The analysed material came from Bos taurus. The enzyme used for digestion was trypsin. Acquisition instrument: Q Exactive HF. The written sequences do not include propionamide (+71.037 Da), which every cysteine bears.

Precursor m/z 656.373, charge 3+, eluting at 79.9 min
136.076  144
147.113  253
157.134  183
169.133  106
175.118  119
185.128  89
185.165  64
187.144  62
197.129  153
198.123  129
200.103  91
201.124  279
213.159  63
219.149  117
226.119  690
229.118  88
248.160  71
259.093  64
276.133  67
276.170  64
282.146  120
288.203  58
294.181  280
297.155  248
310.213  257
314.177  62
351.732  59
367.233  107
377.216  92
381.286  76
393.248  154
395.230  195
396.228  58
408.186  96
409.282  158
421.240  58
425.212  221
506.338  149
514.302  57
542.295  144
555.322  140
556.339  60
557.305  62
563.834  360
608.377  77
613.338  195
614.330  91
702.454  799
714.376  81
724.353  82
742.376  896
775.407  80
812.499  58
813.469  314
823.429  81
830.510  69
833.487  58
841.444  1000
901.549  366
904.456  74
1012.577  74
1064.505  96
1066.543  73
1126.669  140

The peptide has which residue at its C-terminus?
It is lysine (K).

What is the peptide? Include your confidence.
1. PPSIFAEVPQAQPVLVFK (prob. 99%)

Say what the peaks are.
- y1, 147.113
- VL-CO internal, 185.165
- y3²⁺, 197.129
- PQ-CO internal, 198.123
- QA internal, 200.103
- SI internal, 201.124
- VL internal, 213.159
- PQ internal, 226.119
- EV internal, 229.118
- y2-H2O, 276.170
- b3, 282.146
- y2, 294.181
- PQA internal, 297.155
- PVL internal, 310.213
- y6²⁺, 351.732
- a4, 367.233
- b4-H2O, 377.216
- y3, 393.248
- b4, 395.230
- PVLV internal, 409.282
- PQAQ internal, 425.212
- y4, 506.338
- a5, 514.302
- b5, 542.295
- y10-NH3²⁺, 555.322
- y10²⁺, 563.834
- b6, 613.338
- y6, 702.454
- b7, 742.376
- b8-H2O, 823.429
- y7, 830.510
- b8, 841.444
- y8, 901.549
- y9-NH3, 1012.577
- b10, 1066.543
- y10, 1126.669

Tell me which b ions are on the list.
b3, b4, b5, b6, b7, b8 and b10.

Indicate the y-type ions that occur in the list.
y1, y2, y3, y4, y6, y7, y8 and y10.